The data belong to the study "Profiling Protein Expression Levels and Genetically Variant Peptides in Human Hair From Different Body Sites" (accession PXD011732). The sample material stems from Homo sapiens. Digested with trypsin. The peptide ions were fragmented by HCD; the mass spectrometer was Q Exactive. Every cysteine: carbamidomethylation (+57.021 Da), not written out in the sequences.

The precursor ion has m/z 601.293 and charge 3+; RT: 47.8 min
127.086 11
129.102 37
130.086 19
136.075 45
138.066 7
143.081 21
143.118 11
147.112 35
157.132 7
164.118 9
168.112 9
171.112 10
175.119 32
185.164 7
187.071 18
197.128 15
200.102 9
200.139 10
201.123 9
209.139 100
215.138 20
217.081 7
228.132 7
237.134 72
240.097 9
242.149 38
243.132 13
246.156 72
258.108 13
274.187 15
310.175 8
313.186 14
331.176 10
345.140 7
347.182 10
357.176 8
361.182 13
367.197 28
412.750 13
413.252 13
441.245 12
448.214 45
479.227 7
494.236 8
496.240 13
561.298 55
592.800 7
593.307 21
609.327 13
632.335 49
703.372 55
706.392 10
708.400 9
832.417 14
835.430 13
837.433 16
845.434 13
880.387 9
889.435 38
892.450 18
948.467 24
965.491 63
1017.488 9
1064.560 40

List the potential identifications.
AAVAQSEQQGEAALSDAR 99%

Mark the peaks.
b2 at 143.081, y1 at 175.119, int GEA-H2O at 240.097, b3 at 242.149, y2 at 246.156, int GEA at 258.108, b4 at 313.186, int QSE at 345.140, y3 at 361.182, a5 at 413.252, b5 at 441.245, y4 at 448.214, y5 at 561.298, y6 at 632.335, y7 at 703.372, y8 at 832.417, y9 at 889.435, y10 at 1017.488